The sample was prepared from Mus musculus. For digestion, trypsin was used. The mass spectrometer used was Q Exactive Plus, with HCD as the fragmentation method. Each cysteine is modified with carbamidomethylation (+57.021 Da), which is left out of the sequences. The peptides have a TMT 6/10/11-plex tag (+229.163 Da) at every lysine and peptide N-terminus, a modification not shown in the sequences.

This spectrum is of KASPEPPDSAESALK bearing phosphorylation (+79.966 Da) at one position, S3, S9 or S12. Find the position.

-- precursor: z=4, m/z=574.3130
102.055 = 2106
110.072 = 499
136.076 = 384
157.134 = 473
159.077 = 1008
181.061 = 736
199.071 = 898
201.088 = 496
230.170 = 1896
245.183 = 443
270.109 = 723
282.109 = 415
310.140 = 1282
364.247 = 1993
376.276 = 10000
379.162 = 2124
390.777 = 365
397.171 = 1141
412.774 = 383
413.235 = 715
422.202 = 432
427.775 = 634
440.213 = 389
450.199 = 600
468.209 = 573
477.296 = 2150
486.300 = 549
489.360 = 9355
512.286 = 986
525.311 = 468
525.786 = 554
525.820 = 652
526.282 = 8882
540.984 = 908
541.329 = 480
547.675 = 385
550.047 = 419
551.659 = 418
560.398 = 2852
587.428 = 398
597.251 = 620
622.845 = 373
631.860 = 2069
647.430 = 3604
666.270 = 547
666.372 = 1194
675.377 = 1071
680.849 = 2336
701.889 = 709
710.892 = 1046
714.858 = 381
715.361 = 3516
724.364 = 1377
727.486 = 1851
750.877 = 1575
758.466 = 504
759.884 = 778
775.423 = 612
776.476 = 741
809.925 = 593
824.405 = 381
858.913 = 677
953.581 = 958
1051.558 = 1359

Assigned site S3: KAS[+79.9663]PEPPDSAESALK. Compatible with b5²⁺ at 526.282, b8²⁺ at 680.849 and b5 at 1051.558: S3. Not compatible: S9. For b5²⁺ at 526.282, y4 at 647.430 and b8²⁺ at 680.849, S3 gives a match and placement on S12 gives none.

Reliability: 0.99
What each peak is:
376.28 y1
489.36 y2
245.18 y2²⁺
560.40 y3
647.43 y4
776.48 y5
587.43 b1
413.24 b3²⁺
1051.56 b5
526.28 b5²⁺
680.85 b8²⁺
724.36 b9²⁺
759.88 b10²⁺
824.41 b11²⁺
758.47 y5-H2O
727.49 b3-H3PO4
364.25 b3-H3PO4²⁺
412.77 b4-H3PO4²⁺
953.58 b5-H3PO4
477.30 b5-H3PO4²⁺
525.82 b6-H3PO4²⁺
631.86 b8-H3PO4²⁺
675.38 b9-H3PO4²⁺
715.36 b9-H2O²⁺
710.89 b10-H3PO4²⁺
750.88 b10-H2O²⁺
775.42 b11-H3PO4²⁺
858.91 b12-H2O²⁺
159.08 int. SA
201.09 int. AE
310.14 int. PPD
397.17 int. PPDS
468.21 int. PPDSA
597.25 int. PPDSAE
102.06 imm E
230.17 intact tag